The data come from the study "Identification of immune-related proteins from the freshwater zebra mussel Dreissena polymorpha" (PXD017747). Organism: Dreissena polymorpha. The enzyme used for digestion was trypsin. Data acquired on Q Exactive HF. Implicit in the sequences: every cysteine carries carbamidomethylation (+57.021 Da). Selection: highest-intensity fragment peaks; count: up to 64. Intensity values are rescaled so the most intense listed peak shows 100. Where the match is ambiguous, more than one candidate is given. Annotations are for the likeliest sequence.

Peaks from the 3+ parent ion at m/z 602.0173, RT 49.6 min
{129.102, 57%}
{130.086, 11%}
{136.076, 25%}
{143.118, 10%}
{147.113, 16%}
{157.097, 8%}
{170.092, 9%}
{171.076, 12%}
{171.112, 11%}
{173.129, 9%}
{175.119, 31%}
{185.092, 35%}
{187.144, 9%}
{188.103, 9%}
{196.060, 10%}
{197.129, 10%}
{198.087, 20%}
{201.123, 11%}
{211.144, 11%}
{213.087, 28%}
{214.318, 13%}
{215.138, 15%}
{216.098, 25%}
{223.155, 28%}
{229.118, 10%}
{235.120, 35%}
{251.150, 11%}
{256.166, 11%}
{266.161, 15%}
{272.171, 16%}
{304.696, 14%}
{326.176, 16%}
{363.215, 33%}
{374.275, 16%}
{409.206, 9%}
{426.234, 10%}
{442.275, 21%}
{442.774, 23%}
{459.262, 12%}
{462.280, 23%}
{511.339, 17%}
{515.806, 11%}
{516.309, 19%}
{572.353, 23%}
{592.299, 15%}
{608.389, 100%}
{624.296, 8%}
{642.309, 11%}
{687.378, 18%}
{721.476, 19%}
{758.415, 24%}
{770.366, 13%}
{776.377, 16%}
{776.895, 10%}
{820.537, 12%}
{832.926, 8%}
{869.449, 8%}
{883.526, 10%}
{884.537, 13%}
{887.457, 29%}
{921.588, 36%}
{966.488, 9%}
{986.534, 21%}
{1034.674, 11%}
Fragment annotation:
m/z 147.113: y1
m/z 374.275: y3
m/z 511.339: y4
m/z 608.389: y5
m/z 304.696: y5++
m/z 721.476: y6
m/z 820.537: y7
m/z 921.588: y8
m/z 1034.674: y9
m/z 213.087: b2
m/z 326.176: b3
m/z 642.309: b6
m/z 770.366: b7
m/z 129.102: y1-H2O
m/z 130.086: y1-NH3
m/z 409.206: b4-H2O
m/z 624.296: b6-H2O
m/z 966.488: b9-H2O
m/z 185.092: a2
m/z 363.215: internal-PHK
m/z 426.234: internal-PLTN
m/z 462.280: internal-PHKV
Suggested sequence: DPLTNTQITVIPHKVK
Reliability: 0.99
Mods: none | Formula: C81H138N22O24 | Error: +2.6 ppm | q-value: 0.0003 | Neutral mass: 1803.030 Da | Order taken from the database: D1-P2, T4-T6, K14-V15